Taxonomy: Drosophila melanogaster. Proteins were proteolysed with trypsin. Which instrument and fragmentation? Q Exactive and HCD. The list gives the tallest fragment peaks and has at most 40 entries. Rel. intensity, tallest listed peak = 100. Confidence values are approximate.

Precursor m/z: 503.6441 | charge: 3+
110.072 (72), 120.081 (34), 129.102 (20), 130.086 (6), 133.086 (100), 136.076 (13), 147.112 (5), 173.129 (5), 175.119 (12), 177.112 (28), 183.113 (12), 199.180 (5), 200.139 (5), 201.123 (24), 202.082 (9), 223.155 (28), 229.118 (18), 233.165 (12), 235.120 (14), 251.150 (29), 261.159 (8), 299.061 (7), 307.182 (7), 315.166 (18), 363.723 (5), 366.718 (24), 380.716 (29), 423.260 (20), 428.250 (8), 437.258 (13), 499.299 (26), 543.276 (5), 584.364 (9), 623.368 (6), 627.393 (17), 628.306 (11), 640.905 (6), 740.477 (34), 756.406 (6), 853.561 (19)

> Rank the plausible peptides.
- LDLSNLIIKPVQR 99%

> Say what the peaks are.
175.119 y1, 499.299 y4, 627.393 y5, 740.477 y6, 853.561 y7, 584.364 y10++, 640.905 y11++, 229.118 b2, 543.276 b5, 201.123 a2, 315.166 int LSN, 428.250 int LSNL

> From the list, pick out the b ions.
b2 and b5.

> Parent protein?
Trio (trio, Q7KY09), residues 2067 to 2079 (not unique: other genes encoding it, 2).